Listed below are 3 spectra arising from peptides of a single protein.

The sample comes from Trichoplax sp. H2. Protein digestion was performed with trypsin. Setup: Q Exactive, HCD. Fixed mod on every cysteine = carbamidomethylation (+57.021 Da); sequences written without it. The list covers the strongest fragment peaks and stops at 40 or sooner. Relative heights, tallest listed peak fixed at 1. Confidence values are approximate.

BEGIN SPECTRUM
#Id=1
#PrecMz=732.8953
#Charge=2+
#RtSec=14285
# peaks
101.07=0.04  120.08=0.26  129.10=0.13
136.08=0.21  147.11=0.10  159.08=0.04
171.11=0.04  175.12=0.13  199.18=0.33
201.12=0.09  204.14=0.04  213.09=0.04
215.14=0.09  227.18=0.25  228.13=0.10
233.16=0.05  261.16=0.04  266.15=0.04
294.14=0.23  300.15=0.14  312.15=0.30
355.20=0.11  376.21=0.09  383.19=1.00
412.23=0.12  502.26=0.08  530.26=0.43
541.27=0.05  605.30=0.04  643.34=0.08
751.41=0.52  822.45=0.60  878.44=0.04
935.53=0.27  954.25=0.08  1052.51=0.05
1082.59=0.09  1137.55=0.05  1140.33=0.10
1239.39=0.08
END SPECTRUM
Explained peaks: 147.11 [y1 +K], 412.23 [y3 +HQ], 541.27 [y4 +E], 751.41 [y6 +PL], 376.21 [y6++], 822.45 [y7 +A], 935.53 [y8 +I], 1082.59 [y9 +F], 213.09 [b2 +[Gln->pyro-Glu]-QT], 312.15 [b3 +V], 383.19 [b4 +A], 530.26 [b5 +F], 643.34 [b6 +I], 129.10 [y1-H2O], 294.14 [b3-H2O], 355.20 [a4], 502.26 [a5], 171.11 [internal VA], 201.12 [internal TV], 233.16 [internal FI-CO], 261.16 [internal FI], 605.30 [internal PLEHQ], 101.07 [immonium Q], 120.08 [immonium F]
Putative peptide: [Gln->pyro-Glu]-QTVAFIAPLEHQK
Certainty: 99%

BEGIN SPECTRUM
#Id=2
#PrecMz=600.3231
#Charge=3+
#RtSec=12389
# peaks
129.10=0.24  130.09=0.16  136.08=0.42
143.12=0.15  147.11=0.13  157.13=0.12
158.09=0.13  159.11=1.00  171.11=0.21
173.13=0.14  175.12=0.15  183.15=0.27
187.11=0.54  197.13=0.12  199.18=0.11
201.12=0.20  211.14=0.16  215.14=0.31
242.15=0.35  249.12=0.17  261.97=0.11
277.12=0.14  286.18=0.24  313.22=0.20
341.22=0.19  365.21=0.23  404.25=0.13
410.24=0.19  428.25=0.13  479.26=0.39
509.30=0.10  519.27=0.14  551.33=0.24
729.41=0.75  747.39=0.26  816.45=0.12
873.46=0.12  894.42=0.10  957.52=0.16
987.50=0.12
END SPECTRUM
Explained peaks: 147.11 [y1 +K], 404.25 [y4 +ASV], 519.27 [y5 +D], 729.41 [y7 +PI], 365.21 [y7++], 816.45 [y8 +S], 873.46 [y9 +G], 987.50 [y10 +N], 187.11 [b2 +SV], 286.18 [b3 +V], 428.25 [b5 +AA], 129.10 [y1-H2O], 130.09 [y1-NH3], 410.24 [b5-H2O], 509.30 [b6-H2O], 159.11 [a2], 143.12 [internal VA-CO], 171.11 [internal VA], 183.15 [internal PI-CO], 211.14 [internal PI], 242.15 [internal VAA], 341.22 [internal VVAA]
Putative peptide: SVVAAVVGENGSPIDASVK
Certainty: 99%

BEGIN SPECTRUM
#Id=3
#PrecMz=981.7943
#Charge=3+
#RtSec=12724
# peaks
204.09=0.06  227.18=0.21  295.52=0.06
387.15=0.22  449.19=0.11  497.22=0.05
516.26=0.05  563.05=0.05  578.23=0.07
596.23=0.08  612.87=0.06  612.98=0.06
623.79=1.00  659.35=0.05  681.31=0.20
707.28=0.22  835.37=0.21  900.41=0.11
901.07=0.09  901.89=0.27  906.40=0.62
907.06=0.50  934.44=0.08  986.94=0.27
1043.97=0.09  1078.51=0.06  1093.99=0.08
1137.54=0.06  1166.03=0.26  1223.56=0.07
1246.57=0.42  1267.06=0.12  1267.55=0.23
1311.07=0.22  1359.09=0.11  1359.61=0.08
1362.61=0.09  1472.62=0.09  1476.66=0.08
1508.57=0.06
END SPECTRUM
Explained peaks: 449.19 [y3 +NCR], 578.23 [y4 +E], 707.28 [y5 +E], 835.37 [y6 +K], 934.44 [y7 +V], 1246.57 [y10 +PNT], 623.79 [y10++], 681.31 [y11++ +D], 1476.66 [y12 +D], 901.89 [y14++ +YY], 986.94 [y16++ +GI], 1093.99 [y18++ +TL], 1137.54 [y19++ +S], 1166.03 [y20++ +G], 1223.56 [y21++ +D], 1267.06 [y22++ +S], 1359.09 [y24++ +PS], 227.18 [b2 +LL], 387.15 [internal PSSD]
Putative peptide: LLPSSDGSTLGIYYDDPNTVKEENCR
Certainty: 99%

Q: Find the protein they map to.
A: GyrI-like small molecule binding domain-containing protein (TRIADDRAFT_53491, B3RPD1, Trichoplax adhaerens).

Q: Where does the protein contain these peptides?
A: LLPSSDGSTLGIYYDDPNTVKEENCR (69-94), SVVAAVVGENGSPIDASVK (95-113), QTVAFIAPLEHQK (177-189).

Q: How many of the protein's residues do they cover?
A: The peptides cover 58 of the 201 residues, i.e. 29%.